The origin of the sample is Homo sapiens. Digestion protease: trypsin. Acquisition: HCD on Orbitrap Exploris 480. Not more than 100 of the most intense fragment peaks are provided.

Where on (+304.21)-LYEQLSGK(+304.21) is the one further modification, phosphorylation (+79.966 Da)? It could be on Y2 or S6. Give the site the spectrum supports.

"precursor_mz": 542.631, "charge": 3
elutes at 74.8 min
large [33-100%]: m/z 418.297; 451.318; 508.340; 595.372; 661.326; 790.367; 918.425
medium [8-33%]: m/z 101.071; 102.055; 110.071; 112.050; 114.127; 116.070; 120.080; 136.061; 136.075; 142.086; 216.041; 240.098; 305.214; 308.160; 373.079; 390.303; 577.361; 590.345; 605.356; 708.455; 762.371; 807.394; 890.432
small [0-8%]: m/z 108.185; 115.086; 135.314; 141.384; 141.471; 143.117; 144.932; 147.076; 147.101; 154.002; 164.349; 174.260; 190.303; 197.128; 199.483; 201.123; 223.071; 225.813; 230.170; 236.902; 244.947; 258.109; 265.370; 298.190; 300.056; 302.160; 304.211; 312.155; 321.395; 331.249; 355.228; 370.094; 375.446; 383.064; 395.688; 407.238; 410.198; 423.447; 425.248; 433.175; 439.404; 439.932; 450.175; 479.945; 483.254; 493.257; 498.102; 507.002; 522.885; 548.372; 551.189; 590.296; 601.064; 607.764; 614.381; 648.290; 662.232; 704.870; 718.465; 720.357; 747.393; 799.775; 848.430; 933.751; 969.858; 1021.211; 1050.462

The site is Y2, that is, (+304.21)-LY(+79.97)EQLSGK(+304.21). The observation of y3 at 595.372, b3 at 790.367 and b4 at 918.425 is consistent with Y2 and inconsistent with S6.

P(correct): 0.99
Identified fragments: 451.318 -> y1; 508.340 -> y2; 595.372 -> y3; 298.190 -> y3^2+; 708.455 -> y4; 418.297 -> b1; 661.326 -> b2; 790.367 -> b3; 918.425 -> b4; 577.361 -> y3-18; 390.303 -> a1; 762.371 -> a3; 890.432 -> a4; 201.123 -> internal-LS; 240.098 -> internal-EQ-18; 258.109 -> internal-EQ; 373.079 -> internal-Y(+79.97)E; 101.071 -> Imm-Q; 102.055 -> Imm-E; 136.075 -> Imm-Y; 216.041 -> Imm-Y(ph); 305.214 -> tag ion